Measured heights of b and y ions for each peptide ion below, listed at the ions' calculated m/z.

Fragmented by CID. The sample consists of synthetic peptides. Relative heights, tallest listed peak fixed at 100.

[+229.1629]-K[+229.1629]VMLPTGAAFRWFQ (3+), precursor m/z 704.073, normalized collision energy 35
294.145	15	y_2+
343.752	29	b_2++
409.272	100	b_3++
465.814	81	b_4++
480.224	1	y_3+
491.748	3	y_8++
514.341	7	b_5++
542.272	5	y_9++
564.864	18	b_6++
587.428	9	b_1+
590.799	10	y_10++
593.375	17	b_7++
628.894	22	b_8++
636.325	8	y_4+
647.341	9	y_11++
664.412	25	b_9++
686.497	13	b_2+
737.946	6	b_10++
783.394	8	y_5+
815.997	3	b_11++
817.537	14	b_3+
854.431	13	y_6+
909.037	6	b_12++
925.468	8	y_7+
930.621	28	b_4+
982.489	38	y_8+
1083.537	12	y_9+
1180.590	55	y_10+
1293.674	5	y_11+
1424.714	2	y_12+

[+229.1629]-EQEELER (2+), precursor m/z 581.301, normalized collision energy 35
175.119	19	y_1+
304.162	2	y_2+
359.213	18	b_1+
402.198	4	y_6++
417.246	43	y_3+
487.271	14	b_2+
546.288	34	y_4+
616.314	35	b_3+
675.331	6	y_5+
745.357	75	b_4+
803.389	18	y_6+
858.441	42	b_5+
987.483	100	b_6+

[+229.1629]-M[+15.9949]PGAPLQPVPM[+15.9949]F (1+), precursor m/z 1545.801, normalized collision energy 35
531.280	1	b_3+
602.317	19	b_4+
606.296	10	y_5+
734.354	2	y_6+
812.454	14	b_6+
940.512	66	b_7+
944.491	27	y_8+
1015.528	3	y_9+
1037.565	3	b_8+
1072.550	100	y_10+
1136.634	90	b_9+
1169.602	71	y_11+
1380.722	5	b_11+

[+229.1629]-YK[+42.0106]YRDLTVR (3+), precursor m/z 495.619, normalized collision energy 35
175.119	30	y_1+
274.187	5	y_2+
282.173	2	b_2++
363.705	1	b_3++
375.235	16	y_3+
380.227	2	y_6++
393.234	4	b_1+
441.755	30	b_4++
461.759	8	y_7++
488.319	43	y_4+
499.269	15	b_5++
546.812	9	y_8++
555.811	15	b_6++
563.339	31	b_2+
603.346	32	y_5+
606.335	98	b_7++
655.869	100	b_8++
726.402	12	b_3+
1211.662	2	b_7+

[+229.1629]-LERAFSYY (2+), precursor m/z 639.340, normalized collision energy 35
343.254	4	b_1+
345.145	6	y_2+
350.221	3	b_4++
423.755	4	b_5++
432.177	11	y_3+
467.271	9	b_6++
468.217	7	y_7++
472.297	9	b_2+
548.803	100	b_7++
579.245	1	y_4+
628.398	2	b_3+
806.383	8	y_6+
846.503	3	b_5+
933.536	4	b_6+
935.426	8	y_7+
1096.599	3	b_7+

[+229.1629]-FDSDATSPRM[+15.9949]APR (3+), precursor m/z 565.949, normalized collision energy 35
272.172	1	y_2+
372.203	1	y_6++
377.239	1	b_1+
492.266	12	b_2+
501.761	100	y_9++
602.791	12	y_11++
603.801	6	b_9++
660.304	3	y_12++
677.319	2	b_10++
694.325	64	b_4+
712.838	5	b_11++
761.364	3	b_12++
765.362	5	b_5+
866.409	2	b_6+
953.441	1	b_7+

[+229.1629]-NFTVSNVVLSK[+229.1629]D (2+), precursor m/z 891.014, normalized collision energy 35
344.213	16	b_1+
445.281	5	y_6++
491.282	32	b_2+
578.335	37	y_3+
592.329	36	b_3+
645.877	2	y_10++
691.398	75	b_4+
778.430	16	b_5+
790.487	45	y_5+
824.495	73	b_11++
892.473	8	b_6+
991.541	44	b_7+
1003.599	17	y_7+
1090.631	100	y_8+
1189.699	23	y_9+
1203.693	25	b_9+
1290.725	35	b_10+
1437.815	13	y_11+

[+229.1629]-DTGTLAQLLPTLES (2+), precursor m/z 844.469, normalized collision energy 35
546.277	56	y_5+
659.361	19	y_6+
717.398	4	b_5+
772.445	4	y_7+
788.435	7	b_6+
900.504	4	y_8+
916.494	7	b_7+
971.541	2	y_9+
1029.578	23	b_8+
1142.662	100	b_9+
1340.762	1	b_11+